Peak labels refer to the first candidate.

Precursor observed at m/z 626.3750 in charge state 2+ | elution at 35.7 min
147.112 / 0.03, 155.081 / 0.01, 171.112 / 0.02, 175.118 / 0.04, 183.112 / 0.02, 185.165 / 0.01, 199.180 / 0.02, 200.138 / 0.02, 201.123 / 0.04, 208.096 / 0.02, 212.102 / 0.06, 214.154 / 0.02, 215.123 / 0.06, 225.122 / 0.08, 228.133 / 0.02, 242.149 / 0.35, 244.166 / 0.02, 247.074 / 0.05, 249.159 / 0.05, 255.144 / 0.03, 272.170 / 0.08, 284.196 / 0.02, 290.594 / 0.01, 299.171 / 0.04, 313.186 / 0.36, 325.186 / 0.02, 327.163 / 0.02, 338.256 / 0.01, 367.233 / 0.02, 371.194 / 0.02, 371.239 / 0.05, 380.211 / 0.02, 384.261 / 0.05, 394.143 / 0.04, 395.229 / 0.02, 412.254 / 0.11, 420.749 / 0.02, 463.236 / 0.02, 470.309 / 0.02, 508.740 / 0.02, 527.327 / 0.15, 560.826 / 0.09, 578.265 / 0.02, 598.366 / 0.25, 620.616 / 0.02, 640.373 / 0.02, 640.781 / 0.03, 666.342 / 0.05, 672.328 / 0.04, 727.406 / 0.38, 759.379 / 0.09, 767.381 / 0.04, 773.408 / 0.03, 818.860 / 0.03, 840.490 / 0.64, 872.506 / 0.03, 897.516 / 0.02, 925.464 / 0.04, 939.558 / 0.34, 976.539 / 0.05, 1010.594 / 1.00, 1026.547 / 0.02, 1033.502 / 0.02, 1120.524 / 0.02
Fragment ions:
- 175.118: y1+
- 272.170: y2+
- 371.239: y3+
- 470.309: y4+
- 527.327: y5+
- 598.366: y6+
- 727.406: y7+
- 840.490: y8+
- 420.749: y8++
- 939.558: y9+
- 1010.594: y10+
- 242.149: b2+
- 313.186: b3+
- 412.254: b4+
- 255.144: y2-NH3+
- 560.826: y11-H2O++
- 225.122: b2-NH3+
- 395.229: b4-NH3+
- 214.154: a2+
- 384.261: a4+
- 171.112: int(AV)
- 228.133: int(AGV)
- 284.196: int(AVI)
- 299.171: int(QAV)
Suggested sequence: IQAVIEAGVVPR
Posterior probability: 99%
Could also be: none close
Modified residues: none
Calculated monoisotopic mass: 1250.7347 Da
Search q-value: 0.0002
Measured neutral mass: 1250.735 Da
Stretches of unproven order: I1-Q2

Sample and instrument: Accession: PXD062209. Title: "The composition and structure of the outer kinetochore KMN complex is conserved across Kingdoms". This one is from Arabidopsis thaliana. The proteins had been digested by trypsin. Tandem mass spectra were obtained on Q Exactive.